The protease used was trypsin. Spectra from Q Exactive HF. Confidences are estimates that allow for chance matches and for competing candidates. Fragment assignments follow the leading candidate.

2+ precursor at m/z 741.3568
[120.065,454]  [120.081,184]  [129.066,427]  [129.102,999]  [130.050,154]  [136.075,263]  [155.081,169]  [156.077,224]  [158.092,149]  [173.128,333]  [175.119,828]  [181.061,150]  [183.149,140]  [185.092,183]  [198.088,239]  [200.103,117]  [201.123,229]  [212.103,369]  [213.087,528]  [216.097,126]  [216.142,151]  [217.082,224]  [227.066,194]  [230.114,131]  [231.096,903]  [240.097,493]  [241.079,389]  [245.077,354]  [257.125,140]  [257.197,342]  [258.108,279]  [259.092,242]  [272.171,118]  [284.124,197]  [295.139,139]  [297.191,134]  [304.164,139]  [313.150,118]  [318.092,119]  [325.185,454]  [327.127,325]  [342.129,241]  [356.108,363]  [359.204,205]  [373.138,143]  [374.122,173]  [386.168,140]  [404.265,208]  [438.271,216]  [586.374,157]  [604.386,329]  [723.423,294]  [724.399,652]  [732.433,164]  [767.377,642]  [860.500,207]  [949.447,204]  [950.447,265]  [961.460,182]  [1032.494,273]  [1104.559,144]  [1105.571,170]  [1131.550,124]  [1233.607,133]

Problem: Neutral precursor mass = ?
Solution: Subtract 1.00728 from the m/z and multiply the result by 2: 1480.699 Da.

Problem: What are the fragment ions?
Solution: y2-H2O = 231.096, y1 = 120.065, b2 = 257.197, b5 = 604.386, b3 = 404.265, b8 = 860.500, immonium F = 120.081, b10 13C = 1105.571, b7 = 732.433, b5-H2O = 586.374, b10 = 1104.559, b11 = 1233.607

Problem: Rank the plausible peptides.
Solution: KKFTVGAQEDEET 0.99

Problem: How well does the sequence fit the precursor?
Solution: Using the theoretical m/z of 741.3596, one obtains an error of -3.7 ppm.

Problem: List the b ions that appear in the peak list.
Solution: b2, b3, b5, b7, b8, b10 and b11.